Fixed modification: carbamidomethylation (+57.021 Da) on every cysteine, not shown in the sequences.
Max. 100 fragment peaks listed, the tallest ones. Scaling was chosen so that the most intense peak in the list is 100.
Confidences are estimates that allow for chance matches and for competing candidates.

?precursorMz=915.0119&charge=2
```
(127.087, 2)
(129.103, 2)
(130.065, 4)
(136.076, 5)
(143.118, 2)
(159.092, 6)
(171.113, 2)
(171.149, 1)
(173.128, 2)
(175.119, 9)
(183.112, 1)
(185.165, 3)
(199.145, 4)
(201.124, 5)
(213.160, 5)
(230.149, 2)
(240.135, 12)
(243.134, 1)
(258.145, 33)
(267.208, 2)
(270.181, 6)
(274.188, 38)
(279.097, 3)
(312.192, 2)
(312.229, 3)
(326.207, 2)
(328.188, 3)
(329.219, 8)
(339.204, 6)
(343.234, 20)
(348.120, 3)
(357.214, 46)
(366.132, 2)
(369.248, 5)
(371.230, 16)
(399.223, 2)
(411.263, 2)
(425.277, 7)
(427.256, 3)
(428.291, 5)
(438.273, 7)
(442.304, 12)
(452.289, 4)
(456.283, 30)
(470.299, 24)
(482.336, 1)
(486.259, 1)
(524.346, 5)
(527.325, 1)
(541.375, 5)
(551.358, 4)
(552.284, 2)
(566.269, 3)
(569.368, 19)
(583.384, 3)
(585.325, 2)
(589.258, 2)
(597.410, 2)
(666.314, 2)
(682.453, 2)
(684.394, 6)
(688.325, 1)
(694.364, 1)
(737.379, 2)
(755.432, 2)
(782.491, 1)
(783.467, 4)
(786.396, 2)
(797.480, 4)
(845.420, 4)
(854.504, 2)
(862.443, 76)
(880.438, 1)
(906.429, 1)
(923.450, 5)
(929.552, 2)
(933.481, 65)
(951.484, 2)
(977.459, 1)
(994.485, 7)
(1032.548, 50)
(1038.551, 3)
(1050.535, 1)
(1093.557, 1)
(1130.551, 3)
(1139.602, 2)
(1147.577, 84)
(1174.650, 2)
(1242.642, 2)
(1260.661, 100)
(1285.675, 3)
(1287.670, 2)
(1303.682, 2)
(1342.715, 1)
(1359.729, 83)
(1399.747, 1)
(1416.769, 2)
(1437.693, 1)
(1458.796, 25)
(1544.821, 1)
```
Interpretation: ISGLVVIDVAPVNYDVR
Assignment confidence: 90%
Not ruled out: none in contention
Modifications: none; Elemental formula: C83H137N21O25; Mass error: -0.1 ppm; Intensity explained: 82%; Cleavages seen: 12 of 16; Precursor neutral mass: 1828.009 Da; Order not shown by the fragments: I1-S2, P11-N13, Y14-D15
Identified fragments:
mz,ion
175.12,y1
274.19,y2
552.28,y4
862.44,y7
933.48,y8
1032.55,y9
1147.58,y10
1260.66,y11
1359.73,y12
1458.80,y13
201.12,b2
258.15,b3
371.23,b4
470.30,b5
569.37,b6
682.45,b7
797.48,b8
845.42,y7-NH3
1130.55,y10-NH3
1242.64,y11-H2O
183.11,b2-H2O
240.14,b3-H2O
452.29,b5-H2O
551.36,b6-H2O
173.13,a2
230.15,a3
343.23,a4
442.30,a5
541.38,a6
143.12,GL-CO internal
171.11,GL internal
171.15,VV-CO internal
185.17,LV-CO internal
199.15,VV internal
213.16,LV internal
270.18,GLV internal
279.10,YD internal
312.23,LVV internal
328.19,VID internal
357.21,SGLV internal
369.25,GLVV internal
399.22,IDVA internal
427.26,VVID internal
589.26,PVNYD internal
688.33,PVNYDV internal
136.08,imm Y

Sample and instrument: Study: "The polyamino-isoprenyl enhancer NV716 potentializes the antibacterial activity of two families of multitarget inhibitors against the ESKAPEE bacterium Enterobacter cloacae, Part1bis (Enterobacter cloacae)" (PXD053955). The sample was prepared from Enterobacter cloacae. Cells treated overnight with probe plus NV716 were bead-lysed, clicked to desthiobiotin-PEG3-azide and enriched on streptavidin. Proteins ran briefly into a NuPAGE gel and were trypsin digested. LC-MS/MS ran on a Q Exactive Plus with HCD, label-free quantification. Sample details: strain: ATCC 23355; material: cell lysate; extract: streptavidin enrichment of click-labelled proteins. Proteins were digested with trypsin. Acquired on Q Exactive Plus. Where isotope peaks gave a fragment's charge, it was converted to its singly charged m/z.